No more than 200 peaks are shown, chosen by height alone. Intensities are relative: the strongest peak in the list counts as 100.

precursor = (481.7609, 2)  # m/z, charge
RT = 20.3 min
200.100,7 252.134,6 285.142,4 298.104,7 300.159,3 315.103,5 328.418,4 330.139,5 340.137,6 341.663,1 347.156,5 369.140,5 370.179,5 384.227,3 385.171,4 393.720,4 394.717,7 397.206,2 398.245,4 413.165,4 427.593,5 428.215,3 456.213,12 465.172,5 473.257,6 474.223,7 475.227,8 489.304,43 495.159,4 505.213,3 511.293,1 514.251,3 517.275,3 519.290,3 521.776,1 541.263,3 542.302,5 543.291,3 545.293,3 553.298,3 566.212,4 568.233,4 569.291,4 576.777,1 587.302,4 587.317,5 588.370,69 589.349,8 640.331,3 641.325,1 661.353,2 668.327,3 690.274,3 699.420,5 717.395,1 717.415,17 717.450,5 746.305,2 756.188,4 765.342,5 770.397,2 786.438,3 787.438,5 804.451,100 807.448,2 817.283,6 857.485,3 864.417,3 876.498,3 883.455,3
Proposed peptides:
1. SASEVSALAK	0.90
Mods: none
Formula: C40H71N11O16
Calculated mass: 961.5080 Da
Precursor mass error: -0.8 ppm
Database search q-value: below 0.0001
Neutral mass: 961.507 Da
Annotated peaks:
ion	m/z
y8-18^2	393.720
b5-18	456.213
precursor-17^2	473.257
b5	474.223
y5	489.304
y6	588.370
y7	717.415
y8-18	786.438
y8	804.451
y9-18	857.485

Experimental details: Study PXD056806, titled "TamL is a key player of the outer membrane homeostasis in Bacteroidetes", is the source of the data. Sample origin: Flavobacterium johnsoniae. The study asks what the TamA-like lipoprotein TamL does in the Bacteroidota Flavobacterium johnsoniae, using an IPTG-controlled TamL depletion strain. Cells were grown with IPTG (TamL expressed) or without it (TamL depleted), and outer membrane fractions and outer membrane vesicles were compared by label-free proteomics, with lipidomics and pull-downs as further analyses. Conditions of this sample: medium: CYE medium. Enzyme: trypsin. The instrument in this experiment was timsTOF Pro.